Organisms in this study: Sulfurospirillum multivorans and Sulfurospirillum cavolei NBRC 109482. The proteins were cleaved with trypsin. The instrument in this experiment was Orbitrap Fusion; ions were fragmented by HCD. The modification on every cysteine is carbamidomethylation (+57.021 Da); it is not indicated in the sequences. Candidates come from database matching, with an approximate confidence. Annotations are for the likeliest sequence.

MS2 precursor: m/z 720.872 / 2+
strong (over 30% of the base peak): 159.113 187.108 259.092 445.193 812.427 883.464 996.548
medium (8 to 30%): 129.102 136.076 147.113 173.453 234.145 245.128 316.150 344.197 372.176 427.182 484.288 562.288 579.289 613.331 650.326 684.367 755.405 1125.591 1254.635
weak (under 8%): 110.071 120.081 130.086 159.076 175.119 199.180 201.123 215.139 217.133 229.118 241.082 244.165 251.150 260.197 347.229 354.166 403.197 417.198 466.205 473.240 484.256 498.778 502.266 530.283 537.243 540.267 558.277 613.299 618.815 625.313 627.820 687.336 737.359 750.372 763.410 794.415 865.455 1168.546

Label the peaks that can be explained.
147.113 = y1, 234.145 = y2, 347.229 = y3, 484.288 = y4, 613.331 = y5, 684.367 = y6, 755.405 = y7, 812.427 = y8, 883.464 = y9, 996.548 = y10, 498.778 = y10 2+, 1125.591 = y11, 1254.635 = y12, 627.820 = y12 2+, 187.108 = b2, 316.150 = b3, 445.193 = b4, 558.277 = b5, 129.102 = y1-H2O, 130.086 = y1-NH3, 794.415 = y8-H2O, 865.455 = y9-H2O, 618.815 = y12-H2O 2+, 427.182 = b4-H2O, 540.267 = b5-H2O, 159.113 = a2, 417.198 = a4, 530.283 = a5, 201.123 = internal-LS, 229.118 = internal-VE, 241.082 = internal-EE-H2O, 251.150 = internal-HL, 259.092 = internal-EE, 354.166 = internal-EEI-H2O, 372.176 = internal-EEI, 110.071 = Imm-H

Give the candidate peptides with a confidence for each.
SVEEIAGAAEHLSK
Reliability: secure, 99%
Close rivals: none found